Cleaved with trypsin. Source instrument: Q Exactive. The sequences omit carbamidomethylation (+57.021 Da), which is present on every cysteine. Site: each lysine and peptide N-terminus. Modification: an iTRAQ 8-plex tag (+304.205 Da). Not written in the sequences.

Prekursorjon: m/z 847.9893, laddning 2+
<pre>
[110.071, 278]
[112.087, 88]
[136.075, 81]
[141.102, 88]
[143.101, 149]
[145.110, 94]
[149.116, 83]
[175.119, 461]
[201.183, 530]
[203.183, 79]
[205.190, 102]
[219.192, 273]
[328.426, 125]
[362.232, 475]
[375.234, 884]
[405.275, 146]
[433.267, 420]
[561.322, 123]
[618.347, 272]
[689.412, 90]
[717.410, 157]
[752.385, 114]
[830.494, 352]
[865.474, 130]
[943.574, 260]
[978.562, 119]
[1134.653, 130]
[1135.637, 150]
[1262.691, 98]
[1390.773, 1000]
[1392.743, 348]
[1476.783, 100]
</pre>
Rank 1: GAQGVILVYDVTR - firm
Elemental formula: C69[13C]7H127N20[15N]O22
Mass error: -1.7 ppm
Matched intensity: 55%
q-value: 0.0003
Neutral mass: 1693.964 Da
Order not fixed by the main ion series: V8-D10, V11-T12
Interpreted peaks: [(112.087, "imm R-NH3"), (136.075, "imm Y"), (175.119, "y(1)"), (362.232, "b(1)"), (375.234, "y(3)"), (405.275, "a(2)"), (433.267, "b(2)"), (561.322, "b(3)"), (618.347, "b(4)"), (717.410, "b(5)"), (752.385, "y(6)"), (830.494, "b(6)"), (865.474, "y(7)"), (943.574, "b(7)"), (978.562, "y(8)"), (1134.653, "y(10)"), (1262.691, "y(11)")]